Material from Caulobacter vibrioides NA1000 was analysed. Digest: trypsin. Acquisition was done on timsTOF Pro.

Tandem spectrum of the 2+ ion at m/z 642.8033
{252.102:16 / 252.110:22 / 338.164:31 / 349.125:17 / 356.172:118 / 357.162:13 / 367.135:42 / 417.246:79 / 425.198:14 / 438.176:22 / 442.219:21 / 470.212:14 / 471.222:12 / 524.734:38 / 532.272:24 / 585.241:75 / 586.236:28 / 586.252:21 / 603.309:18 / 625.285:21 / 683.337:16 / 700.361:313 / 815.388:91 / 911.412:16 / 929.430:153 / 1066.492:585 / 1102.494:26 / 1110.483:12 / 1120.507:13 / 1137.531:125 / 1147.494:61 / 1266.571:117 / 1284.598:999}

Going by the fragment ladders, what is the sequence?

Precursor m/z 642.8033, charge 2+, neutral mass 1283.592 Da.

y-ion ladder, read starting at the C-terminus, from H2O plus a proton (19.018):
y? 417.246: +398.228 = a gap (residues unknown)
y? 532.272: +115.026 = D
y? 603.309: +71.037 = A
y? 700.361: +97.052 = P
y? 815.388: +115.027 = D
y? 929.430: +114.042 = N
y? 1066.492: +137.062 = H
y? 1137.531: +71.039 = A
Last y ion to whole peptide (MH+): 147.07 = F

Reading from the N-terminal end, the b series starts at a proton (1.007):
b? 356.172: +355.165 = a gap (residues unknown)
b? 470.212: +114.040 = N
b? 585.241: +115.029 = D
b? 1110.483: +525.242 = a gap (residues unknown)
Last b ion to MH+ minus water: 156.11 = R

Given the precursor mass, the b ion at 1110.483 and the y ion at 417.246 break bonds that are 242.12 apart: a gap (could be E + L/I, or K + N, in either order)

Together the steps give FAHNDPAD{242.12}R, with each open stretch written as its mass.

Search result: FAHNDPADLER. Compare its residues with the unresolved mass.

LE weighs 242.127, for the gap of 242.12.
Peptide mass: 1283.589 Da (calculated).

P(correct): 99%
What each peak is: internal HN 252.110, b3-H2O 338.164, b3 356.172, internal HND 367.135, y3 417.246, internal AHND 438.176, a4 442.219, b4 470.212, y4 532.272, b5 585.241, y5 603.309, y6-NH3 683.337, y6 700.361, y7 815.388, y8 929.430, y9 1066.492, b10 1110.483, y10-NH3 1120.507, y10 1137.531, p 1284.598